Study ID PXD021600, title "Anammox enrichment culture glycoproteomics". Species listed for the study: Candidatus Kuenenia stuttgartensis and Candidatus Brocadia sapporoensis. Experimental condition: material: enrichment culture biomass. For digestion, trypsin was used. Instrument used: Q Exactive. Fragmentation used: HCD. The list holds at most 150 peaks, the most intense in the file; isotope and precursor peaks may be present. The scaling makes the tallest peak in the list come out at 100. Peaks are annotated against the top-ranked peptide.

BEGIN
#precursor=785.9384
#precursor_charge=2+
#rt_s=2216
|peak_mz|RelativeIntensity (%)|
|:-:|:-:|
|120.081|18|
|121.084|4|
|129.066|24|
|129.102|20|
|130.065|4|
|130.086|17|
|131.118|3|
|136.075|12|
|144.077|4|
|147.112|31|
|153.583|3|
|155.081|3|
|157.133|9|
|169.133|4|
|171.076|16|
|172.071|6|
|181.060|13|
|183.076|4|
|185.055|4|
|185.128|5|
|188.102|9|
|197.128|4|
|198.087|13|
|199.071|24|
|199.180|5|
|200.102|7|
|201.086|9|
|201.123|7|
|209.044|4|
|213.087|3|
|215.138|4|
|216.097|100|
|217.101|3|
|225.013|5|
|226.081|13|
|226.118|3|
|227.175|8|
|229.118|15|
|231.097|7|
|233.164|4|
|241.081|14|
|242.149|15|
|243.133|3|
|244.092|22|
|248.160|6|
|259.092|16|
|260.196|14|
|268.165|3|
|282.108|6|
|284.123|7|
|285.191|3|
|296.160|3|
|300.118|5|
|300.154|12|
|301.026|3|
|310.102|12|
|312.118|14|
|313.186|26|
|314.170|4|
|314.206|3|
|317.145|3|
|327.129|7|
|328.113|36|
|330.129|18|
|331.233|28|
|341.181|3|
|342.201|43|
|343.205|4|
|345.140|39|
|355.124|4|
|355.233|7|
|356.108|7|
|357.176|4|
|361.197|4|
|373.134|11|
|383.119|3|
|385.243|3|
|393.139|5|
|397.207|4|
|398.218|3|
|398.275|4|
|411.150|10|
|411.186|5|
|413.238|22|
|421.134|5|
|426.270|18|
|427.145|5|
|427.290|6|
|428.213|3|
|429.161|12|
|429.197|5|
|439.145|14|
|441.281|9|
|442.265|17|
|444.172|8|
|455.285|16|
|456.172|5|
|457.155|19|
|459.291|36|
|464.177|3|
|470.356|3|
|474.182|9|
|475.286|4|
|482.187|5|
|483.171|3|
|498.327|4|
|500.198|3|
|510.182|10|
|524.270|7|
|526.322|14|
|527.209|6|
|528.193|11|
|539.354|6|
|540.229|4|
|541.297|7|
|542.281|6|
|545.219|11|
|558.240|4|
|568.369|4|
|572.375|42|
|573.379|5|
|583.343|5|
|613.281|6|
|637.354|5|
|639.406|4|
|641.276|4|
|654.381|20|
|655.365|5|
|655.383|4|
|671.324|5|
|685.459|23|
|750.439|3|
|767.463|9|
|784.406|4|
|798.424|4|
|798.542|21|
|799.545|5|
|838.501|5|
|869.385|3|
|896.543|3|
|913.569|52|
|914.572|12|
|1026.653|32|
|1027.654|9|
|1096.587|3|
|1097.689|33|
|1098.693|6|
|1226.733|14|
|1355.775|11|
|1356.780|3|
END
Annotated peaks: 147.112 y1 +K, 260.196 y2 +I, 331.233 y3 +A, 459.291 y4 +Q, 572.375 y5 +L, 685.459 y6 +I, 798.542 y7 +L, 913.569 y8 +D, 1026.653 y9 +I, 1097.689 y10 +A, 1226.733 y11 +E, 1355.775 y12 +E, 216.097 b2 +TN, 345.140 b3 +E, 474.182 b4 +E, 545.219 b5 +A, 129.102 y1-18, 130.086 y1-17, 314.206 y3-17, 441.281 y4-18, 442.265 y4-17, 896.543 y8-17, 198.087 b2-18, 199.071 b2-17, 327.129 b3-18, 328.113 b3-17, 456.172 b4-18, 457.155 b4-17, 527.209 b5-18, 528.193 b5-17, 641.276 b6-17, 869.385 b8-17, 188.102 a2, 317.145 a3, 157.133 int(AI-28), 183.076 int(EA-18), 185.128 int(AI), 199.180 int(LI-28), 200.102 int(QA), 201.086 int(EA), 201.123 int(ID-28), 226.081 int(NE-18), 227.175 int(LI), 229.118 int(ID), 231.097 int(EE-28), 241.081 int(EE-18), 242.149 int(LQ), 244.092 int(NE), 259.092 int(EE), 296.160 int(EAI-18), 300.154 int(AID), 312.118 int(EEA-18), 313.186 int(LQA), 314.170 int(EAI), 330.129 int(EEA), 342.201 int(IDL), 355.124 int(NEE-18), 355.233 int(ILQ), 373.134 int(NEE), 413.238 int(AIDL), 426.270 int(ILQA), 429.197 int(EAID), 444.172 int(NEEA), 455.285 int(IDLI), 217.101 b2 isotope, 343.205 int(IDL) isotope, 573.379 y5 isotope, 799.545 y7 isotope, 914.572 y8 isotope, 1027.654 y9 isotope, 1098.693 y10 isotope, 1356.780 y12 isotope
Sequences that fit:
1. TNEEAIDLILQAIK - 0.99
Elemental formula: C69H119N17O24
Error: +0.5 ppm
Matched intensity: 71%
Cleavages seen: 12 of 13
Taxon: Kuenenia stuttgartiensis
Precursor neutral mass: 1569.862 Da
Order not fixed by the main ion series: T1-N2